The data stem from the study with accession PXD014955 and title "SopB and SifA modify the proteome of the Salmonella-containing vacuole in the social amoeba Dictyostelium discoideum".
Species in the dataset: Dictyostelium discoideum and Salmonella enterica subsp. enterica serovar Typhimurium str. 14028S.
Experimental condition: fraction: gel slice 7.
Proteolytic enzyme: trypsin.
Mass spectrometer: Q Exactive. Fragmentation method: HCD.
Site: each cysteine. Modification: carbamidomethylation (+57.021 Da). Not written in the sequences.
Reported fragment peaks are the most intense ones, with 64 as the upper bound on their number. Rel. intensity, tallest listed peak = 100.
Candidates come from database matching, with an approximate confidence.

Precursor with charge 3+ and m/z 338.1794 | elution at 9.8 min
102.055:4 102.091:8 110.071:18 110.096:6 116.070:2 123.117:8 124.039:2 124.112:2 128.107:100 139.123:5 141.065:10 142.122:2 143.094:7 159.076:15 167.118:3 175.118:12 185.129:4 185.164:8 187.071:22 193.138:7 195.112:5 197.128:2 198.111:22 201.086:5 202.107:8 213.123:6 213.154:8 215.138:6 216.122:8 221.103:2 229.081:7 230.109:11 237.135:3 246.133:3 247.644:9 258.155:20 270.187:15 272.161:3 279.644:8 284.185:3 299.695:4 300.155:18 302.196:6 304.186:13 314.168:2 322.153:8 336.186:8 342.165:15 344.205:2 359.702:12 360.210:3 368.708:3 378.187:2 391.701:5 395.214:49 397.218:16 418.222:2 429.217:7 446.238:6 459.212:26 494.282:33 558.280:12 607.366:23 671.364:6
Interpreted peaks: imm E at 102.06 | imm H at 110.07 | a1 at 128.11 | y1 at 175.12 | a2 at 185.13 | b2-18 at 195.11 | y3-64(2+) at 198.11 | b2 at 213.12 | y3(2+) at 230.11 | y4-64(2+) at 247.64 | y2-64 at 258.16 | y4(2+) at 279.64 | int GEL at 300.16 | y5-64(2+) at 304.19 | a3 at 314.17 | y2 at 322.15 | y5(2+) at 336.19 | b3 at 342.17 | y6-18(2+) at 391.70 | y3-64 at 395.21 | y7-64(2+) at 397.22 | y7(2+) at 429.22 | y3 at 459.21 | y4-64 at 494.28 | y4 at 558.28 | y5-64 at 607.37 | y5 at 671.36
Match: [+42.0106]-LGELVHM[+15.9949]R, 0.85 or another sequence or form, 0.15
Modified residues: acetylation on the N-terminus and oxidation on M7; Formula: C43H73N13O13S; Precursor error: -0.8 ppm; Share of listed intensity explained: 67%; Species: Dictyostelium discoideum; Measured neutral mass: 1011.516 Da; Order not shown by the fragments: none